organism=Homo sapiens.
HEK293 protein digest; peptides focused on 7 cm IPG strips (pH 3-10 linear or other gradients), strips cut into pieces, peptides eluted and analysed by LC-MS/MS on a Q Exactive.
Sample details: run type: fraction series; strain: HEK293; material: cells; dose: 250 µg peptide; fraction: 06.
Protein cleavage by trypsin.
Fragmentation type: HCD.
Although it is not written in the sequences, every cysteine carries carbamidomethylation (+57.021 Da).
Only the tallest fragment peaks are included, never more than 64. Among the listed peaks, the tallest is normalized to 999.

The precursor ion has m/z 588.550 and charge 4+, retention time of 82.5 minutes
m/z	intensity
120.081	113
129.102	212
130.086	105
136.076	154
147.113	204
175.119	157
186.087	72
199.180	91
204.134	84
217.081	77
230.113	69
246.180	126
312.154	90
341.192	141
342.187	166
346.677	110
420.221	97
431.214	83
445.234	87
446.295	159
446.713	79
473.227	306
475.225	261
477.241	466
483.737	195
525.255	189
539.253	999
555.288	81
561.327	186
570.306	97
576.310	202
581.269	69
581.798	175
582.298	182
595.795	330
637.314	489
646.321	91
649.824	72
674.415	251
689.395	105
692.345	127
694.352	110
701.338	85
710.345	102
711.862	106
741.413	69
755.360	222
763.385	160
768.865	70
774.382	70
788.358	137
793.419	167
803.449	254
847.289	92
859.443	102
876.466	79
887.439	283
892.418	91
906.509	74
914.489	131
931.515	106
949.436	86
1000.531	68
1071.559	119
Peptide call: RGAGMPGQHGQITQQELDTVVK via the M+1 peak
Match probability: 90%
Elemental formula: C98H164N32O33S | Measured neutral mass: 2350.171 Da (M+1 peak)
Fragment ions:
120.081	113	?
129.102	212	y1-H2O
130.086	105	y1-NH3
136.076	154	?
147.113	204	y1
175.119	157	?
186.087	72	internal GQ
199.180	91	?
204.134	84	?
217.081	77	internal DT
230.113	69	internal TQ
246.180	126	y2
312.154	90	?
341.192	141	?
342.187	166	b4
346.677	110	?
420.221	97	?
431.214	83	b13+++
445.234	87	a5
446.295	159	y4
446.713	79	b9++
473.227	306	b5
475.225	261	b10++
477.241	466	?
483.737	195	?
525.255	189	?
539.253	999	b11++
555.288	81	?
561.327	186	y5
570.306	97	?
576.310	202	?
581.269	69	?
581.798	175	?
582.298	182	?
595.795	330	b12++
637.314	489	b13-H2O++
646.321	91	b13++
649.824	72	?
674.415	251	y6
689.395	105	?
692.345	127	?
694.352	110	?
701.338	85	b14-H2O++
710.345	102	b14++
711.862	106	?
741.413	69	?
755.360	222	b8
763.385	160	?
768.865	70	?
774.382	70	b15++
788.358	137	?
793.419	167	?
803.449	254	y7
847.289	92	?
859.443	102	?
876.466	79	?
887.439	283	?
892.418	91	b9
906.509	74	?
914.489	131	y8-NH3
931.515	106	y8
949.436	86	b10
1000.531	68	?
1071.559	119	?